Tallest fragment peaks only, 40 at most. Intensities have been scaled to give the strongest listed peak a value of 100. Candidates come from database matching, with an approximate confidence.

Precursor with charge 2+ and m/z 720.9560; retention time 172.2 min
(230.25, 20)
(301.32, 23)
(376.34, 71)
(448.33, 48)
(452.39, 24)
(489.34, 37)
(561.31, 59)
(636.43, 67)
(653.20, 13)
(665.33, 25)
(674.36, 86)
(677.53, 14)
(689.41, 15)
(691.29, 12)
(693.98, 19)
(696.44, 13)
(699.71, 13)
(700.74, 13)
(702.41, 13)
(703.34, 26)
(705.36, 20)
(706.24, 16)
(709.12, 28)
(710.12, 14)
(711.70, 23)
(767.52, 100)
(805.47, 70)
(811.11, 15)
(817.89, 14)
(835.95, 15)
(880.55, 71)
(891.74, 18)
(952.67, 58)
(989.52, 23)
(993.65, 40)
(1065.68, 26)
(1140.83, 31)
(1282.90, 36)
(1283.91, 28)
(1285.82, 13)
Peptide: [TMT6plex]-AFLLMFIK[TMT6plex] (near certain, 99%)
Mass error: -0.4 ppm; Intensity explained: 62%; Backbone bonds with an ion: 7 of 7; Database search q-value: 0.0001; Protein match: Lipopolysaccharide-responsive and beige-like anchor protein (LRBA, P50851); Residues: 656-663; Protein's organism: Homo sapiens; Order taken from the database: none
Fragment ions:
301.32	b1
376.34	y1
448.33	b2
489.34	y2
561.31	b3
636.43	y3
674.36	b4
767.52	y4
805.47	b5
880.55	y5
952.67	b6
993.65	y6
1065.68	b7
1140.83	y7

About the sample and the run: Taxon: Homo sapiens. Sample details: material: cells; health: high grade serous ovarian cancer; extract: acetyl-lysine peptide enrichment (acetylome); multiplexed conditions: cell line pairs (platinum-sensitive and resistant), carboplatin 8 h, 24 h or vehicle, plus bridge channel. Digestion enzyme: trypsin. These are CID spectra acquired on Orbitrap Fusion. Low-resolution MS/MS; allow 0.5 m/z on fragment masses.